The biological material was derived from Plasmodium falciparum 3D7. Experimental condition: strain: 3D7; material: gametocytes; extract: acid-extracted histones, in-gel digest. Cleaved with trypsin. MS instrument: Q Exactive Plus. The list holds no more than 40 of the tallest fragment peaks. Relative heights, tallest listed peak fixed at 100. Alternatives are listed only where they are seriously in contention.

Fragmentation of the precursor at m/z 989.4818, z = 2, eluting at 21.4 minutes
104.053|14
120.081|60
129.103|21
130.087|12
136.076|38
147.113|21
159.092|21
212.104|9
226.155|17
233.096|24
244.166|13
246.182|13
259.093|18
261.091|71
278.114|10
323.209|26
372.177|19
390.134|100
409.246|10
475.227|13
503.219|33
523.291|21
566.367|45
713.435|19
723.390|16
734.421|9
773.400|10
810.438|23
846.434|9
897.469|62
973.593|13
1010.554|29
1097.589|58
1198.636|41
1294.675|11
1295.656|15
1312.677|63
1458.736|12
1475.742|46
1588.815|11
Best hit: MEELYNTSISSSLNYVK
Probability correct: 99%
Alternatives: none close
PTMs: none; Calculated monoisotopic mass: 1976.9401 Da; Precursor mass error: +4.5 ppm; Matched intensity: 74%; Bond coverage: 13 of 16; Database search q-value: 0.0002; Source protein: Osmiophilic body protein G377 (PF3D7_1250100, Q8I4T3); Residues: 1099-1115; Taxon: Plasmodium falciparum; Observed mass: 1976.949 Da; Order taken from the database: M1-E2, S11-L13
Matched peaks:
390.134	b3
261.091	b2
1312.677	y12
897.469	y8
1097.589	y10
1475.742	y13
1198.636	y11
136.076	Imm-Y
503.219	b4
1010.554	y9
233.096	a2
810.438	y7
129.103	y1-H2O
147.113	y1
523.291	y4
372.177	internal-EEL
259.093	internal-EE
1295.656	y12-NH3
104.053	Imm-M
246.182	y2
475.227	a4
130.087	y1-NH3
1588.815	y14
1294.675	y12-H2O
409.246	y3
278.114	internal-YN